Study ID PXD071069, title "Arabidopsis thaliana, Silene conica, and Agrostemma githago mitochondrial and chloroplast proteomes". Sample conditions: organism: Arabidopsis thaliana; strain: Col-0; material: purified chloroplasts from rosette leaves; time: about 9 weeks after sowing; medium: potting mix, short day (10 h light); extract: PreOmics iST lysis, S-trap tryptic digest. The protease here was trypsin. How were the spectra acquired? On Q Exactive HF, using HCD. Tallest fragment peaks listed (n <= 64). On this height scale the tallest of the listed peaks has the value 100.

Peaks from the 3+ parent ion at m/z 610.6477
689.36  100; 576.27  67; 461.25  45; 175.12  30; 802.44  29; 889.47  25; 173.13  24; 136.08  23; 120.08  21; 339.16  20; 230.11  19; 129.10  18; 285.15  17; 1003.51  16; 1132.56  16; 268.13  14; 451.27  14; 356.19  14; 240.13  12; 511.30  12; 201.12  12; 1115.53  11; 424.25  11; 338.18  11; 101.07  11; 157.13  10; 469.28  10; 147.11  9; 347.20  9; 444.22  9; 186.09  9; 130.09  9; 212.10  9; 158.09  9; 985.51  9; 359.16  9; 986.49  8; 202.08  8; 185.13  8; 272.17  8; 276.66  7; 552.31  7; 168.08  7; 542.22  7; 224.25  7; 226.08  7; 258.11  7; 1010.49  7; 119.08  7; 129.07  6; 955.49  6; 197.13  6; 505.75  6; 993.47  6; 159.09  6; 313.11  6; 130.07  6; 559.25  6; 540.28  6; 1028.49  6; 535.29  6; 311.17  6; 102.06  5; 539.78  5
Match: QGVAITQENSLLDNTAR (confidence 99%)
Modified residues: none
Calculated mass: 1828.9279 Da
Precursor error: -3.6 ppm
Intensity explained: 73%
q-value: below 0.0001
Fragment annotation: {"689.36": "y6", "576.27": "y5", "461.25": "y4", "175.12": "y1", "802.44": "y7", "889.47": "y8", "173.13": "int SL-CO", "339.16": "b4-NH3", "230.11": "int TQ", "285.15": "b3", "1003.51": "y9", "1132.56": "y10", "268.13": "b3-NH3", "451.27": "b5-H2O", "356.19": "b4", "201.12": "int SL", "1115.53": "y10-NH3", "338.18": "b4-H2O", "101.07": "a1", "157.13": "int AI-CO", "469.28": "b5", "347.20": "y3", "444.22": "y4-NH3", "186.09": "b2", "212.10": "int TQ-H2O", "158.09": "a2", "985.51": "y9-H2O", "359.16": "int TQE", "986.49": "y9-NH3", "202.08": "int NS", "185.13": "int AI", "552.31": "b6-H2O", "168.08": "b2-H2O", "258.11": "int QE", "1010.49": "b10-H2O", "559.25": "y5-NH3", "102.06": "E immonium"}